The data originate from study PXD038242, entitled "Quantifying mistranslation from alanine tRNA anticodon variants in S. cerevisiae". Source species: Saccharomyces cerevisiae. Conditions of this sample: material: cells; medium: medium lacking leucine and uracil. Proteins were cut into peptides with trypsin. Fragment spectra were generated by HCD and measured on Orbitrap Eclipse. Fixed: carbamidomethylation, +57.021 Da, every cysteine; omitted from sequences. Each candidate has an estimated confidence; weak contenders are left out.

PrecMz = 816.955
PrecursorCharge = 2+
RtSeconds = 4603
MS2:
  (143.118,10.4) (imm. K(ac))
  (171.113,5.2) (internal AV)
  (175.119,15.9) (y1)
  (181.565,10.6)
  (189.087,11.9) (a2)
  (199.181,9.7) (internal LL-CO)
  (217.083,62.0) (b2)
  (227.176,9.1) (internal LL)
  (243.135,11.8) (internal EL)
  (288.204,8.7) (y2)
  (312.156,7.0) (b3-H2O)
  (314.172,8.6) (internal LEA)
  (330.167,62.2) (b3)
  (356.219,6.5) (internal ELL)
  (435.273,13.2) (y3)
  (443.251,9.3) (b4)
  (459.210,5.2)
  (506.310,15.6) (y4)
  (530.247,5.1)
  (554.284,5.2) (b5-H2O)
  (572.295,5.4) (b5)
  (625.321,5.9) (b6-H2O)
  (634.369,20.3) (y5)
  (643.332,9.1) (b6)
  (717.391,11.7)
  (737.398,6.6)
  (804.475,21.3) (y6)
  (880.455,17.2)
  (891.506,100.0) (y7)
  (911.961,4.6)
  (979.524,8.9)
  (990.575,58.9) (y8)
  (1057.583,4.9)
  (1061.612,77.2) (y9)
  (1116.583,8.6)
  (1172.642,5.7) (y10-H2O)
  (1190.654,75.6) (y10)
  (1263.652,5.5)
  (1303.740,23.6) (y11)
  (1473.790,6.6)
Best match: SELLEAVSK[+42.0106]QAFLR
Confidence: 99%
Also possible: n/a
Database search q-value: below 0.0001; Organism: Saccharomyces cerevisiae